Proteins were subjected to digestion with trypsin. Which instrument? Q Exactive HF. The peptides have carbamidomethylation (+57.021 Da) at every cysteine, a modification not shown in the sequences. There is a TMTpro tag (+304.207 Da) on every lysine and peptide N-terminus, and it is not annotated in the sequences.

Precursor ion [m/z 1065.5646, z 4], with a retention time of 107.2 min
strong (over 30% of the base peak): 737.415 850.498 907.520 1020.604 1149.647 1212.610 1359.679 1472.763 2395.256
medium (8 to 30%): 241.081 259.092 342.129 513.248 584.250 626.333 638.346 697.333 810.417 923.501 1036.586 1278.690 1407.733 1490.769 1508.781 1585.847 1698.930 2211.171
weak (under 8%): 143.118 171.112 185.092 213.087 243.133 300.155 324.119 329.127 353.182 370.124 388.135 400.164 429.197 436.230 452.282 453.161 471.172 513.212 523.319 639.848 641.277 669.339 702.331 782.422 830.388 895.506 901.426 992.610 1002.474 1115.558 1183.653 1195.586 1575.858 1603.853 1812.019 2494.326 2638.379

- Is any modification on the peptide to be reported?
  None.

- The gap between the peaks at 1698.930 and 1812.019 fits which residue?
  Spacing 113.089 -> leucine or isoleucine (L/I), residue mass 113.084.

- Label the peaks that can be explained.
  143.118,internal LG-CO
171.112,internal LG
185.092,internal PS
241.081,internal EE-H2O
243.133,internal LE
259.092,internal EE
300.155,internal GLE
329.127,internal PAC
353.182,internal PSPA
370.124,internal EEE-H2O
388.135,internal EEE
400.164,internal PACA
429.197,internal GLEE
436.230,y3+
452.282,b1+
513.212,internal PSPAC
513.248,internal PACAL
523.319,b2+
584.250,internal PSPACA
626.333,internal PACALL
638.346,b3+
702.331,y5+
737.415,b4+
830.388,y6+
850.498,b5+
901.426,y7+
907.520,b6+
992.610,a7+
1002.474,y8+
1020.604,b7+
1115.558,y9+
1149.647,b8+
1195.586,y10-NH3+
1212.610,y10+
1278.690,b9+
1359.679,y11+
1407.733,b10+
1472.763,y12+
1490.769,b11-H2O+
1508.781,b11+
1585.847,y13+
1603.853,b12-H2O+
1698.930,y14+
1812.019,y15+
2211.171,y19+
2395.256,y21+
2494.326,y22+
2638.379,y24+

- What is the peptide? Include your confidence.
  FADVLGLEEETLGSVPSPACALLLLFPLTAQHENFR 0.99